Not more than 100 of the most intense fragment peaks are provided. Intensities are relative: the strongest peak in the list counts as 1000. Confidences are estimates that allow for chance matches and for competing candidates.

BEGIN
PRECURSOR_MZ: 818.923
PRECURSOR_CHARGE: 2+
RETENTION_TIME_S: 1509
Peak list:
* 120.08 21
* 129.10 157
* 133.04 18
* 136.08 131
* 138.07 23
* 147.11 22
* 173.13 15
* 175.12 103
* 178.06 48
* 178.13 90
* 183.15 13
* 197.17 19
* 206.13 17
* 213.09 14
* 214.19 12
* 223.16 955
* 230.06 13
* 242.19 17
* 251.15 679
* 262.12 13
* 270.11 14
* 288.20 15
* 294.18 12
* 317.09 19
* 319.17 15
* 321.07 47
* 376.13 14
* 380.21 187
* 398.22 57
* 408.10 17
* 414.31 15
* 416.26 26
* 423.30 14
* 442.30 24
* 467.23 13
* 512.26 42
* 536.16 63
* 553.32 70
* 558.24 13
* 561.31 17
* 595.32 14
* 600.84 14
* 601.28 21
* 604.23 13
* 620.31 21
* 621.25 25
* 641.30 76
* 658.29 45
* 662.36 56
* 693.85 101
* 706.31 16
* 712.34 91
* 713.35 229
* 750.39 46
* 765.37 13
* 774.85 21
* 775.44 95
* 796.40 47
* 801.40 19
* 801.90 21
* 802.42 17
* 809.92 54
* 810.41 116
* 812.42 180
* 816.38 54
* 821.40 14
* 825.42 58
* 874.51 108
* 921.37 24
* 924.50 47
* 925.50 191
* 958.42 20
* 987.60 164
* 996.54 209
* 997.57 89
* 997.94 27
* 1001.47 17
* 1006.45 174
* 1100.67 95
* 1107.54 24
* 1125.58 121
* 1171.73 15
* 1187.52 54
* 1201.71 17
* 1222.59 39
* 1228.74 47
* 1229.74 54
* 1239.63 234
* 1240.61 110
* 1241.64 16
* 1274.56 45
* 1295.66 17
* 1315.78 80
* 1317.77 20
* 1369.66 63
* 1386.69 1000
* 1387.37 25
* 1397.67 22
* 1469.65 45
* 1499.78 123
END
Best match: HIFNEALVC(cam)HQIR - very strong
Mods: carbamidomethylation on C9
Elemental formula: C72H113N23O19S
Calculated mass: 1635.8304 Da
Share of listed intensity explained: 66%
Backbone bonds with an ion: 12 of 12
Taxon: Homo sapiens
Fragment annotation:
m/z 175.12: y1 +R
m/z 288.20: y2 +I
m/z 416.26: y3 +Q
m/z 553.32: y4 +H
m/z 713.35: y5 +C(cam)
m/z 812.42: y6 +V
m/z 925.50: y7 +L
m/z 996.54: y8 +A
m/z 1125.58: y9 +E
m/z 1239.63: y10 +N
m/z 620.31: y10²⁺
m/z 1386.69: y11 +F
m/z 693.85: y11²⁺
m/z 1499.78: y12 +I
m/z 750.39: y12²⁺
m/z 251.15: b2 +HI
m/z 398.22: b3 +F
m/z 512.26: b4 +N
m/z 641.30: b5 +E
m/z 712.34: b6 +A
m/z 825.42: b7 +L
m/z 924.50: b8 +V
m/z 1222.59: y10-NH3
m/z 1369.66: y11-NH3
m/z 380.21: b3-H2O
m/z 223.16: a2
m/z 809.92: precursor-H2O²⁺
m/z 810.41: precursor-NH3²⁺
m/z 262.12: int FN
m/z 120.08: F immonium
m/z 133.04: C(cam) immonium
Probable co-eluting peptide: KITVPGNFQGHSGAQC(cam)ITC(cam)SYK (3+, m/z 818.39): y1 147.11, b2 242.19, b4 442.30, y5 658.29, y10 1187.52, y11 1274.56

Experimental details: The sample is from Homo sapiens. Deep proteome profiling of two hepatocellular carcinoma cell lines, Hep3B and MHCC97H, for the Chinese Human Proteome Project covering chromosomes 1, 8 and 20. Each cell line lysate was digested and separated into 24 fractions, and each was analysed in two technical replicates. Conditions of this sample: run type: fraction series; strain: Hep3B; material: cells; health: hepatocellular carcinoma; method: Q Exactive, data-dependent LC-MS/MS; fraction: fraction 11. Fragmentation was done with HCD.